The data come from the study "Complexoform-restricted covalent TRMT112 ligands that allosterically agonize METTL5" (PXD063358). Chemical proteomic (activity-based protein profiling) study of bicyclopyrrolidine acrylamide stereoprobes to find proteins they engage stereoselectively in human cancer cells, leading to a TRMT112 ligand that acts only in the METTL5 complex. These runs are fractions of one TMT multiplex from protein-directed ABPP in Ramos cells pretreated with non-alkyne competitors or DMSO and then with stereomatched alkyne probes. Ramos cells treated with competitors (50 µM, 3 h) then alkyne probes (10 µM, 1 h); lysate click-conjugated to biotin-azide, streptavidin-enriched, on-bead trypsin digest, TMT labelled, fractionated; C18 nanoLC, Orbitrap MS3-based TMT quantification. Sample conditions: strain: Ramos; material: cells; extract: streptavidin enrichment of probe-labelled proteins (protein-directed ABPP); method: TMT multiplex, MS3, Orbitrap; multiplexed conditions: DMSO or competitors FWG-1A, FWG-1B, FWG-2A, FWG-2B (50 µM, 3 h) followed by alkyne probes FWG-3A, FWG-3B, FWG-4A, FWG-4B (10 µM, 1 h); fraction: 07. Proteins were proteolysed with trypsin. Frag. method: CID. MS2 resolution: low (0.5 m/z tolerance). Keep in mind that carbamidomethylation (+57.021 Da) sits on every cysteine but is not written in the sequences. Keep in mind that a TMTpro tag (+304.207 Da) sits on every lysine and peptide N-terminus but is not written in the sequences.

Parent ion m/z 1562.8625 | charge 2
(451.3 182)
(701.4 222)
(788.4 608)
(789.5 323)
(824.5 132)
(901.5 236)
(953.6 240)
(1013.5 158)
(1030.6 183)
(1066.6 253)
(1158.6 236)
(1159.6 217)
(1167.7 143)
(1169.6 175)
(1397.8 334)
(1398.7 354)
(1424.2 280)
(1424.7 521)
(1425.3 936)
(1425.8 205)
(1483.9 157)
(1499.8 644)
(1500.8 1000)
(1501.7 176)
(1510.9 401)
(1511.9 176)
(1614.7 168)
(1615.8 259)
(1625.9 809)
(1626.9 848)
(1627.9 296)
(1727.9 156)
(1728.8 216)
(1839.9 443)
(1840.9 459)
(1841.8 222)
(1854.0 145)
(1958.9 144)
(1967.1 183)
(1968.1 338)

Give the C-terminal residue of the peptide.
K (lysine).

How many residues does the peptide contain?
19 amino acid residues.

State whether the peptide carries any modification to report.
Modifications to report: none.

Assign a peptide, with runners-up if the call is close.
- SKELTTEIDNNIEQISSYK	98%

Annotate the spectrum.
b9 iso1 (1626.9), b9 (1625.9), y10 (1499.8), y4 (788.4), y13-NH3 iso1 (1840.9), y13-NH3 (1839.9), b8 (1510.9), b7 iso1 (1398.7), b7 (1397.8), y4 iso1 (789.5), b4 (1066.6), b3 (953.6), y7 (1158.6), y5 (901.5), y3 (701.4), y7 iso1 (1159.6), b12 (1967.1), y1 (451.3), b8 iso1 (1511.9), b15^2 (1169.6), y11 (1614.7), y12 (1727.9), b11 (1854.0), b5 (1167.7), b2 (824.5)